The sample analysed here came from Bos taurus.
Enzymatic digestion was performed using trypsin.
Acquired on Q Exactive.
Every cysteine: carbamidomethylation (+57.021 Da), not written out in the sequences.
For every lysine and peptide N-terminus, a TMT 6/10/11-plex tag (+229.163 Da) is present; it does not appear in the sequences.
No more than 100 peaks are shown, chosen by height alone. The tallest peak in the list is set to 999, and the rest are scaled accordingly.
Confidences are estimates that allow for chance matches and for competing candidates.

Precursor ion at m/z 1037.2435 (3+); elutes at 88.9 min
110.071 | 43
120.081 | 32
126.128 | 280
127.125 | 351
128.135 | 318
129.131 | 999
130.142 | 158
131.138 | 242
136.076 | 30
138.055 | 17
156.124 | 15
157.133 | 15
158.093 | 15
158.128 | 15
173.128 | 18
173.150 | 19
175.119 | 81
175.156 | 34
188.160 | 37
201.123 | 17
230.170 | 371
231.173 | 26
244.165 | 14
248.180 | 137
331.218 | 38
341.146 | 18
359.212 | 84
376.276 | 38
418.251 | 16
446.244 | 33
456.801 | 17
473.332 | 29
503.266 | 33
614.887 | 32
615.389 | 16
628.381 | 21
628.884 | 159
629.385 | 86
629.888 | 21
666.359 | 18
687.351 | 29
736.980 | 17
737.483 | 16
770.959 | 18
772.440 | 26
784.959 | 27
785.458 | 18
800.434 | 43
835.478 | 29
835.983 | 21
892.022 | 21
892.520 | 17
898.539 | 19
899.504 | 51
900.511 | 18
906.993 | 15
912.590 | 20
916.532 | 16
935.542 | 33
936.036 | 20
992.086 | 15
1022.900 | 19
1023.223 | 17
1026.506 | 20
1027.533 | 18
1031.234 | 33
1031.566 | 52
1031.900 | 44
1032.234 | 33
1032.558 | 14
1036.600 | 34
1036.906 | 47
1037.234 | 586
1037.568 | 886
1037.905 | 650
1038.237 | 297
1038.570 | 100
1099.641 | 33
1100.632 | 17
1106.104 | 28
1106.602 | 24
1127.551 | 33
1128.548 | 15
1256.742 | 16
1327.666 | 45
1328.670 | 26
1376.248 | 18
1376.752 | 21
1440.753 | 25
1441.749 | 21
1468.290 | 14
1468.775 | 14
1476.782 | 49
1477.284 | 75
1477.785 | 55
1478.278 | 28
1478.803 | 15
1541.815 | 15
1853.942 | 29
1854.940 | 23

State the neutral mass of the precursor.
3108.709 Da, i.e. (m/z − 1.00728) × 3.

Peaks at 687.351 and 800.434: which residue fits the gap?
Measured gap 113.083 versus residue mass 113.084: a match to leucine or isoleucine (L/I).

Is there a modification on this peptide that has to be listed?
No, none.

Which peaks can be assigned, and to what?
175.119 = y1, 666.359 = y6, 1026.506 = y9, 1127.551 = y10, 1327.666 = y12, 1440.753 = y13, 1541.815 = y14, 1853.942 = y17, 1106.104 = y18^2, 1376.248 = y24^2, 359.212 = b1, 446.244 = b2, 503.266 = b3, 687.351 = b5, 800.434 = b6, 899.504 = b7, 628.884 = b8^2, 784.959 = b11^2, 835.478 = b12^2, 892.022 = b13^2, 935.542 = b14^2, 992.086 = b15^2, 158.093 = y1-17, 331.218 = a1, 418.251 = a2, 772.440 = a6, 1031.234 = precursor-18^3, 1037.234 = precursor^3, 173.128 = internal SL-28, 201.123 = internal SL, 120.081 = immonium F, 230.170 = whole tag, 126.128 = tag reporter, 127.125 = tag reporter, 128.135 = tag reporter, 129.131 = tag reporter, 130.142 = tag reporter, 131.138 = tag reporter, 231.173 = whole tag M+1, 629.385 = b8^2 M+1, 629.888 = b8^2 M+2, 785.458 = b11^2 M+1, 835.983 = b12^2 M+1, 892.520 = b13^2 M+1, 900.511 = b7 M+1, 1031.566 = precursor-18^3 M+1, 1031.900 = precursor-18^3 M+2, 1032.234 = precursor-18^3 M+3, 1037.568 = precursor^3 M+1, 1037.905 = precursor^3 M+2, 1038.237 = precursor^3 M+3, 1106.602 = y18^2 M+1, 1128.548 = y10 M+1, 1328.670 = y12 M+1, 1376.752 = y24^2 M+1, 1441.749 = y13 M+1, 1854.940 = y17 M+1

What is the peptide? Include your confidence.
ESGPSLVKPSQTLSLTCTVSGFSLR, fairly confident

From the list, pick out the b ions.
b1, b2, b3, b5, b6, b7, b8, b11, b12, b13, b14 and b15.

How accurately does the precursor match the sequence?
Calculated m/z 1037.2371 implies an error of +6.2 ppm.